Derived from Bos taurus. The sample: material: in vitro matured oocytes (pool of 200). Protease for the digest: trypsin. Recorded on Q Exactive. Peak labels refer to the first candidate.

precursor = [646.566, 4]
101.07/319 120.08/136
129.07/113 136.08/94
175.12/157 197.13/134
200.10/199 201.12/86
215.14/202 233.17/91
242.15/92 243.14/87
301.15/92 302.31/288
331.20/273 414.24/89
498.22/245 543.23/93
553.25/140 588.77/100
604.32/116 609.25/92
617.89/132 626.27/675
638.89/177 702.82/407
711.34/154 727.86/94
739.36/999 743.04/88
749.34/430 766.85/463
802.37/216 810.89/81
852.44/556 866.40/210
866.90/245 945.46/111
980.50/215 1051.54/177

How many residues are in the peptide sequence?
20 residues in total.

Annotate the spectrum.
175.12  y1+ +R
498.22  y3+ +C(+57.02)Y
626.27  y4+ +Q
739.36  y5+ +L
852.44  y6+ +I
980.50  y7+ +Q
1051.54  y8+ +A
749.34  b5+
945.46  b7+ +PV
553.25  b8++ +C(+57.02)
588.77  b9++ +A
702.82  b11++ +DL
766.85  b12++ +Q
802.37  b13++ +A
866.40  b14++ +Q
609.25  y4-NH3+
810.89  y13-H2O++
197.13  int PV
200.10  int QA
242.15  int LQ
543.23  int PVC(+57.02)AD
101.07  imm Q
136.08  imm Y
866.90  b14++ isotope

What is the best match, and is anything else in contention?
RYEYHPVC(+57.02)ADLQAQILQC(+57.02)YR
Conf.: 0.99
Competing matches: -

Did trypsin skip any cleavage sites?
Missed cleavage count: 1; located after R1.

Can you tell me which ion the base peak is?
The identity of the m/z 739.36 peak is y5+: the last 5 residues (LQCYR), charge 1+.

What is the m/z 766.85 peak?
The signal at m/z 766.85 corresponds to b12++, namely the first 12 residues (RYEYHPVCADLQ), charge 2+.